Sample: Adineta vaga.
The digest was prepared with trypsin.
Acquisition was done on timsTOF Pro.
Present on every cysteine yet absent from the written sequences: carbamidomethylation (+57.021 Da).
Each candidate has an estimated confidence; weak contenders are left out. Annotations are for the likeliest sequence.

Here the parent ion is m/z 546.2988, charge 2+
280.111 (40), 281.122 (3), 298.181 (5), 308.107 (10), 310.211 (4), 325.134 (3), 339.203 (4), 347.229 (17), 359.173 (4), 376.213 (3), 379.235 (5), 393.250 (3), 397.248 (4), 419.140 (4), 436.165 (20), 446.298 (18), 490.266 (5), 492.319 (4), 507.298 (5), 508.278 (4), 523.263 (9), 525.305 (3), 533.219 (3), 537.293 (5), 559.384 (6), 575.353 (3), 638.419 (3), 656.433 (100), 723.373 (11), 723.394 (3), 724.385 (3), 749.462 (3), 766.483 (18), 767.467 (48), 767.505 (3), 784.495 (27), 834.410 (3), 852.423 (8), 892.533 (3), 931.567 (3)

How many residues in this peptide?
Its length is 9 residues.

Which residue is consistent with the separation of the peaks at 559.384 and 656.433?
It works out to 97.049, which fits proline (P) (residue mass 97.053).

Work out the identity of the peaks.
{"y3": 347.229, "y4": 446.298, "y5": 559.384, "y6": 656.433, "y7": 784.495, "y8": 931.567, "b2": 308.107, "b3": 436.165, "b4": 533.219, "y6-H2O": 638.419, "y7-H2O": 766.483, "y7-NH3": 767.467, "b3-NH3": 419.140, "a2": 280.111, "precursor-H2O 2+": 537.293, "int PIV": 310.211, "int QPI": 339.203, "int PIVS": 397.248}

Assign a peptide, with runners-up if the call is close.
CFQPIVSIK
Confidence in the match: secure, 99%

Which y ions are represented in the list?
y3, y4, y5, y6, y7 and y8.

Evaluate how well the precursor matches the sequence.
Theory gives m/z 546.2995; the error is then -1.3 ppm.

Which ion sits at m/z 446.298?
That peak, m/z 446.298, is y4: the last 4 residues (VSIK), charge 1+.

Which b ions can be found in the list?
b2, b3 and b4.